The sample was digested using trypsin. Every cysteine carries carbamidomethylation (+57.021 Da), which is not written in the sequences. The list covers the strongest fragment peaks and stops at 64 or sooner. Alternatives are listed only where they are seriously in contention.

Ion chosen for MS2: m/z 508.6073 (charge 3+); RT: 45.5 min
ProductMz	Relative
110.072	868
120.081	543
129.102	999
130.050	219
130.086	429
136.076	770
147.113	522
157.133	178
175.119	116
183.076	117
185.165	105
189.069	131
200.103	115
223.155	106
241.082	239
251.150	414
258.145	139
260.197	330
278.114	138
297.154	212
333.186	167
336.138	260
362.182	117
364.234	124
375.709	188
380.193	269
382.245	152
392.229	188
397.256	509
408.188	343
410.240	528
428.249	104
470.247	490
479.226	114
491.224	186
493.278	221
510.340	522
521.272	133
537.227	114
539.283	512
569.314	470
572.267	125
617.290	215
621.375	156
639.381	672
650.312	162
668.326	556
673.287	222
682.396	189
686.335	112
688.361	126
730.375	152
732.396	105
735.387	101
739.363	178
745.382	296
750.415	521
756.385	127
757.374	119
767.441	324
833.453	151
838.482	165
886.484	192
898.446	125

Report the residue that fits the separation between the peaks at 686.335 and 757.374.
The interval measures 71.039 and matches alanine (A), residue mass 71.037.

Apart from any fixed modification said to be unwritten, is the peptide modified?
Nope.

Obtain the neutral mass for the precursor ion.
1522.800 Da, where the mass equals 3 times (m/z − 1.00728).

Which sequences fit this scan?
#1 EGKIEEAQELHLK [99%]

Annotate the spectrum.
m/z 110.072: imm H
m/z 129.102: y(1)-18
m/z 130.086: y(1)-17
m/z 147.113: y(1)
m/z 200.103: int(AQ)
m/z 223.155: int(LH-28)
m/z 251.150: int(LH)
m/z 260.197: y(2)
m/z 297.154: b(3)-18
m/z 362.182: int(ELH-18)
m/z 364.234: int(LHL)
m/z 375.709: y(6)-17^2
m/z 380.193: int(ELH)
m/z 397.256: y(3)
m/z 410.240: b(4)-18
m/z 428.249: b(4)
m/z 493.278: int(ELHL)
m/z 510.340: y(4)
m/z 539.283: b(5)-18
m/z 621.375: y(5)-18
m/z 639.381: y(5)
m/z 668.326: b(6)-18
m/z 686.335: b(6)
m/z 739.363: b(7)-18
m/z 750.415: y(6)-17
m/z 757.374: b(7)
m/z 767.441: y(6)
m/z 838.482: y(7)